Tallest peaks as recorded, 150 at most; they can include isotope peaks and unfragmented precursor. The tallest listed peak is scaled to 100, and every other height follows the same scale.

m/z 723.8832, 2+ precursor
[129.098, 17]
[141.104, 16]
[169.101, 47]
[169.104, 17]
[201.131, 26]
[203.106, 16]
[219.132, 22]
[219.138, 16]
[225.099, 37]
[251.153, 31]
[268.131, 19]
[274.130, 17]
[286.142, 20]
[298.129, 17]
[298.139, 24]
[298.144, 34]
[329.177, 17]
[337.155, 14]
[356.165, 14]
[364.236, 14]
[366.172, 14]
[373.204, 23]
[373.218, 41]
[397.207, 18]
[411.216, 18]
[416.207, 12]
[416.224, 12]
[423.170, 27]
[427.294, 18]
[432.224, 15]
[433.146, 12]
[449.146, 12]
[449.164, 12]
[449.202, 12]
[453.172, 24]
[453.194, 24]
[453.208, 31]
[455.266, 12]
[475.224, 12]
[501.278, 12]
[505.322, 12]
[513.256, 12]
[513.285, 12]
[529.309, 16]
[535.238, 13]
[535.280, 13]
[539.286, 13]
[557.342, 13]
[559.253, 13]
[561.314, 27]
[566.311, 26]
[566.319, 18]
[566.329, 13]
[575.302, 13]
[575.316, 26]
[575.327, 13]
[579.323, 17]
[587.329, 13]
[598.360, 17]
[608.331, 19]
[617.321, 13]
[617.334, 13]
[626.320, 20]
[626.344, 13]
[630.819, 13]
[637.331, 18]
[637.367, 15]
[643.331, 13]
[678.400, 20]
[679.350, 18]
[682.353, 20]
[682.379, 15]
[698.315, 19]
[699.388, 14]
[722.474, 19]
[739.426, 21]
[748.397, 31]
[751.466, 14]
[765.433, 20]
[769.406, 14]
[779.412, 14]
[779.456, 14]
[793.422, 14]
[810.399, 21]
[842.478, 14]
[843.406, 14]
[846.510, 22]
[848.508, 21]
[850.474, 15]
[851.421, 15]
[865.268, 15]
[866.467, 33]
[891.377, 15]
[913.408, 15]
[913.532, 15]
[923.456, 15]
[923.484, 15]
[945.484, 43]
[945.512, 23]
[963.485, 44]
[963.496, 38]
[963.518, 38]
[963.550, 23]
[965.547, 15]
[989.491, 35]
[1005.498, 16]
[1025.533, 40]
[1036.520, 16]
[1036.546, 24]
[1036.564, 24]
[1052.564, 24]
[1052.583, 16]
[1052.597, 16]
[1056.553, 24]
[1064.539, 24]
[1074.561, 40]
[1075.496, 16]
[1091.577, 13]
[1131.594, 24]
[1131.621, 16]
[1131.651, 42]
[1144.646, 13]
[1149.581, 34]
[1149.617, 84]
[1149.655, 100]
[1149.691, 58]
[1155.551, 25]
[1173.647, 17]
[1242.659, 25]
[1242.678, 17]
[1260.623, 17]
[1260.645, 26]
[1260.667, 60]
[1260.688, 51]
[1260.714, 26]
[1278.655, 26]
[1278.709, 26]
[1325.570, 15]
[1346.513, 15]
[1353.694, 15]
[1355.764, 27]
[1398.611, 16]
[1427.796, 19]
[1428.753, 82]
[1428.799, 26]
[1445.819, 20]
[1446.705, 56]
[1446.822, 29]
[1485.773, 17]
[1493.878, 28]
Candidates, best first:
* APEPSTVQILHSPA, 99%
PTMs: none
Elemental formula: C64H103N17O21
Calculated monoisotopic mass: 1445.7514 Da
Precursor error: +0.3 ppm
Bonds covered: 11 of 13
Source protein: B-cell receptor CD22 (CD22, P20273)
Position in protein: 330-343
Species: Homo sapiens
Residues the ladder does not order: A1-P2, T6-V7
Ion assignments:
141.104	a_2+
298.139	b_3+
566.311	y_11-H2O++
575.316	y_11++
637.367	y_6+
679.350	b_13++
682.353	b_7+
748.397	y_7-NH3+
765.433	y_7+
810.399	b_8+
923.484	b_9+
965.547	y_9+
1036.564	b_10+
1052.564	y_10+
1131.621	y_11-H2O+
1149.617	y_11+
1173.647	b_11+
1242.659	b_12-H2O+
1260.667	b_12+
1278.655	y_12+

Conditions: Organism(s): Homo sapiens. The sample: run type: fraction series; strain: IHW09052; material: HLA-homozygous B lymphoblastoid cells; medium: RPMI with 15% fetal bovine serum and sodium pyruvate; extract: HLA-DQ-bound peptides (SPVL3 antibody affinity eluate); fraction: RP-HPLC fraction 21. No protease step here; the peptides were measured undigested. Acquired on TripleTOF 5600.